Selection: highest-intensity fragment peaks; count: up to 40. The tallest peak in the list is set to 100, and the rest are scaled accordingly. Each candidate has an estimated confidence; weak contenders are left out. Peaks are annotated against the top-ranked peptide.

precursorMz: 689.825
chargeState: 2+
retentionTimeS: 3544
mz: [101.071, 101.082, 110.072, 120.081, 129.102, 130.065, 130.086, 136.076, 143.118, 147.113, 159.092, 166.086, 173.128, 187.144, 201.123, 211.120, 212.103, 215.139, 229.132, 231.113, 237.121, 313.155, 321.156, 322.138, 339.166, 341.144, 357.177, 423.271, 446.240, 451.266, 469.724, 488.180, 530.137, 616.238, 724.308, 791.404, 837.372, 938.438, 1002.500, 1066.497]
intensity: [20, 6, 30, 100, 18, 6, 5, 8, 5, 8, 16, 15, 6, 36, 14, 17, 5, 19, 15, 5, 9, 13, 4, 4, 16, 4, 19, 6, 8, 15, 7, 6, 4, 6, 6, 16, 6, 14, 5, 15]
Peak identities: 166.086 -> y1 +F | 313.155 -> y2 +F | 215.139 -> b2 +TI | 451.266 -> b4 +VH | 791.404 -> b7 +PNE | 938.438 -> b8 +M(+15.99) | 469.724 -> b8(2+) | 1066.497 -> b9 +Q | 1002.500 -> b9-CH4SO | 187.144 -> a2 | 423.271 -> a4 | 212.103 -> int(PN) | 341.144 -> int(PNE) | 488.180 -> int(PNEM(+15.99)) | 616.238 -> int(PNEM(+15.99)Q) | 101.071 -> imm. Q | 110.072 -> imm. H | 120.081 -> imm. F
Best candidate: TIVHPNEM(+15.99)QFF
Posterior probability: 99%
Modifications: oxidation on M8
Backbone bonds with an ion: 6 of 10
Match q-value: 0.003
Observed mass: 1377.635 Da
Peptide ends: one end was not made by the enzyme

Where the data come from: Origin (species): Drosophila melanogaster. enzyme=trypsin. Note that the data were acquired on Q Exactive with HCD fragmentation.